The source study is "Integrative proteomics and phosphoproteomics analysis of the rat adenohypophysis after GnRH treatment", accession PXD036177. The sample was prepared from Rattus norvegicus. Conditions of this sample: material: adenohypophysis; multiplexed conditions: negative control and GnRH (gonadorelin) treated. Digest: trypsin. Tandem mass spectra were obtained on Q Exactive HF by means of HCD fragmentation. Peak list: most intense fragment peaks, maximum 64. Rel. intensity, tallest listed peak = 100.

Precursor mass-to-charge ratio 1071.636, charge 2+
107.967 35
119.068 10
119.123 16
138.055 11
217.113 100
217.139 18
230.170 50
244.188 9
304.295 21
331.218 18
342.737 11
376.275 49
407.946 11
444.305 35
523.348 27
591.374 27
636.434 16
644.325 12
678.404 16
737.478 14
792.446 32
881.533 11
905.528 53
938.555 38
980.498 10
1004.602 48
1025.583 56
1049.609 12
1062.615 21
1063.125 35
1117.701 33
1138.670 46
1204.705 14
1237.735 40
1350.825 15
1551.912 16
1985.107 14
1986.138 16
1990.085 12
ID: (+229.16)-TLFSNIVLSGGSTLFK(+229.16) - almost certain, 99%
Molecular formula: C94[13C]8H166N20[15N]2O27
Bond coverage: 14 of 15
Observed mass: 2141.257 Da
Explained peaks:
107.967 35 ?
119.068 10 ?
119.123 16 ?
138.055 11 ?
217.113 100 ?
217.139 18 ?
230.170 50 cleaved tag
244.188 9 ?
304.295 21 ?
331.218 18 b1
342.737 11 ?
376.275 49 y1
407.946 11 ?
444.305 35 b2
523.348 27 y2
591.374 27 b3
636.434 16 y3
644.325 12 ?
678.404 16 b4
737.478 14 y4
792.446 32 b5
881.533 11 y6
905.528 53 b6
938.555 38 y7
980.498 10 ?
1004.602 48 b7
1025.583 56 y8
1049.609 12 ?
1062.615 21 prec-H2O++
1063.125 35 prec-NH3++
1117.701 33 b8
1138.670 46 y9
1204.705 14 b9
1237.735 40 y10
1350.825 15 y11
1551.912 16 y13
1985.107 14 ?
1986.138 16 ?
1990.085 12 ?